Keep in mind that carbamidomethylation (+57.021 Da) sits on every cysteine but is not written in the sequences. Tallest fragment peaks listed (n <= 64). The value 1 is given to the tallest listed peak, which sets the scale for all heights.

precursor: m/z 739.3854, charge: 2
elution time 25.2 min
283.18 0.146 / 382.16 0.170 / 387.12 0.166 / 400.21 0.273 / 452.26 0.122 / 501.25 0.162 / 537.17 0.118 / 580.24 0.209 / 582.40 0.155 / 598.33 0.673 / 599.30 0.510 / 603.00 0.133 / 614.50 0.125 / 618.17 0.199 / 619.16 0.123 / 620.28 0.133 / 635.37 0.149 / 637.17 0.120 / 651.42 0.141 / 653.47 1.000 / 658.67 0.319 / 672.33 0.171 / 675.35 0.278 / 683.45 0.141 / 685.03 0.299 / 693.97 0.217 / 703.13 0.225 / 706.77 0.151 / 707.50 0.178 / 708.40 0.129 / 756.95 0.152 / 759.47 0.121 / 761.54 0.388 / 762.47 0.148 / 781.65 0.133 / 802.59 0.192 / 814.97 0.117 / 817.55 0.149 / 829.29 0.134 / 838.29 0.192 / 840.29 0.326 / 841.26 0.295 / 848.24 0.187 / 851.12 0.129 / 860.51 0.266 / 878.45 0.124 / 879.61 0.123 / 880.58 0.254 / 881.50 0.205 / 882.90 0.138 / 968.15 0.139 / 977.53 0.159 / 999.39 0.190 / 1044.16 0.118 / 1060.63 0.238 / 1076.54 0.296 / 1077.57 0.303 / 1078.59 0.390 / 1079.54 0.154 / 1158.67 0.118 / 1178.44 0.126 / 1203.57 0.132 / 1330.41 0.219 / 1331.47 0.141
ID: GDKVW[+31.9898]VYPPEKK
Certainty: 90%
Competing matches: none close
PTMs: dioxidation on W5 | Theoretical neutral mass: 1476.7613 Da | Error: -3.4 ppm | Matched intensity: 34% | Cleavages seen: 7 of 11 | From protein: Hemopexin (HPX, P02790) | Protein's organism: Homo sapiens | Measured neutral mass: 1476.756 Da
Fragment ions:
mz,ion
501.25,y4
598.33,y5
761.54,y6
860.51,y7
1078.59,y8
653.47,y10++
400.21,b4
618.17,b5
880.58,b7
977.53,b8
1203.57,b10
283.18,b3-H2O
382.16,b4-H2O
762.47,y6 13C
1079.54,y8 13C

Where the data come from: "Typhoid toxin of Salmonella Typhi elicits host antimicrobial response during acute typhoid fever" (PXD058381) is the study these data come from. This one is from Homo sapiens. Plasma proteomics of human participants challenged with wild-type toxigenic or toxin-negative Salmonella Typhi, compared with uninfected baseline samples. The study asks which host proteins are released in response to typhoid toxin during bacteraemia. Experimental condition: material: blood plasma, immunodepleted of 14 abundant proteins. The digesting enzyme was trypsin. Instrument: LTQ Orbitrap Elite; fragmentation: CID. Fragment m/z values are accurate only to about 0.5.